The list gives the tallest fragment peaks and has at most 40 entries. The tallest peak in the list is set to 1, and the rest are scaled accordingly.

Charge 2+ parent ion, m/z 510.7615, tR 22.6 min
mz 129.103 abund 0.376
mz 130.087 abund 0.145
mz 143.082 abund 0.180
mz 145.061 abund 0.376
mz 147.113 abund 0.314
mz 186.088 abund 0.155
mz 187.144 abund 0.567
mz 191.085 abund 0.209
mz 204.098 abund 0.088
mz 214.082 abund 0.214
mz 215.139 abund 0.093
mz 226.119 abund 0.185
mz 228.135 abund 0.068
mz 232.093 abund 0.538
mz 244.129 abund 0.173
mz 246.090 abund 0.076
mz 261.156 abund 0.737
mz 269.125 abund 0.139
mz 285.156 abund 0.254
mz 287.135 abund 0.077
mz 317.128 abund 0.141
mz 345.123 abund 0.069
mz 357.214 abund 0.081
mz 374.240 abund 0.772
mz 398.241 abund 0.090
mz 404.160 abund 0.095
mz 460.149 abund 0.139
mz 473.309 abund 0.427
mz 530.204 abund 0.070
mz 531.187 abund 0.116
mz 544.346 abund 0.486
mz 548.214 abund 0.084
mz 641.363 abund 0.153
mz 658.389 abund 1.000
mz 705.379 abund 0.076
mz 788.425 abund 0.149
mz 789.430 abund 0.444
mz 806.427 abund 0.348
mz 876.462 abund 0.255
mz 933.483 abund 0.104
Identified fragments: 129.103 y1-H2O; 130.087 y1-NH3; 145.061 b2; 147.113 y1; 186.088 int. NA; 204.098 a3; 214.082 b3-H2O; 228.135 int. LN; 232.093 b3; 244.129 y2-NH3; 246.090 int. MN; 261.156 y2; 285.156 int. NAV; 317.128 int. MNA; 345.123 b4-H2O; 357.214 y3-NH3; 374.240 y3; 398.241 int. NAVL; 404.160 int. SMNA; 460.149 b5-NH3; 473.309 y4; 530.204 b6-H2O; 531.187 b6-NH3; 544.346 y5; 548.214 b6; 641.363 y6-NH3; 658.389 y6; 789.430 y7; 876.462 y8; 933.483 y9
Candidates:
1. SGSMNAVLNK, probability 0.99
Formula: C41H73N13O15S
Monoisotopic mass: 1019.5070 Da
Matched intensity: 80%
Bond coverage: 9 of 9
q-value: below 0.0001
Precursor neutral mass: 1019.508 Da
Order not fixed by the main ion series: none

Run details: Species of origin: Moorella thermoacetica ATCC 39073. Conditions of this sample: strain: ATCC 39073. Peptides were generated by digestion with trypsin. Mass spectrometer Orbitrap Fusion Lumos, fragmentation HCD.